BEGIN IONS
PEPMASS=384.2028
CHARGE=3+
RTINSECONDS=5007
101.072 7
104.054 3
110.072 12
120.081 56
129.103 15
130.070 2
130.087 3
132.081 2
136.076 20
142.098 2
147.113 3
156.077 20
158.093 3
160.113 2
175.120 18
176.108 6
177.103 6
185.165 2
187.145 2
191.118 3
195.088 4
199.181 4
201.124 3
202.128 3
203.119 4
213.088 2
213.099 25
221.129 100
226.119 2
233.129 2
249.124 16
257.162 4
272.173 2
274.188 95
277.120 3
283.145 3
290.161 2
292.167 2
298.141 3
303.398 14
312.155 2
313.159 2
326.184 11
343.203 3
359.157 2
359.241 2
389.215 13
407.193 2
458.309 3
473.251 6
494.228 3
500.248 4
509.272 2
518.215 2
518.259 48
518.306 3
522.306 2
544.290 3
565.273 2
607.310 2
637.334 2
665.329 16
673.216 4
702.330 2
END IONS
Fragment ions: 156.077 is y1, 213.099 is y2, 326.184 is y3, 473.251 is y4, 544.290 is y5, 292.167 is b2, 407.193 is b3, 494.228 is b4, 607.310 is b5, 195.088 is y2-H2O, 110.072 is imm H, 120.081 is imm F, 136.076 is imm Y
Interpretation: YKDSIAFIGH (prob. 0.99)
Modified residues: none
Molecular formula: C54H79N13O15
Monoisotopic mass: 1149.5819 Da
Precursor error: +4.1 ppm
Matched intensity: 27%
Bond coverage: 8 of 9
Species: Drosophila melanogaster
Observed mass: 1149.587 Da
Termini: one end was not made by the enzyme
Residues whose order the peaks leave open: Y1-K2

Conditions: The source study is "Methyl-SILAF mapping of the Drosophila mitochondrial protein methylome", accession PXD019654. The sample was sourced from Drosophila melanogaster. The protease used was trypsin. Fragmentation technique: HCD.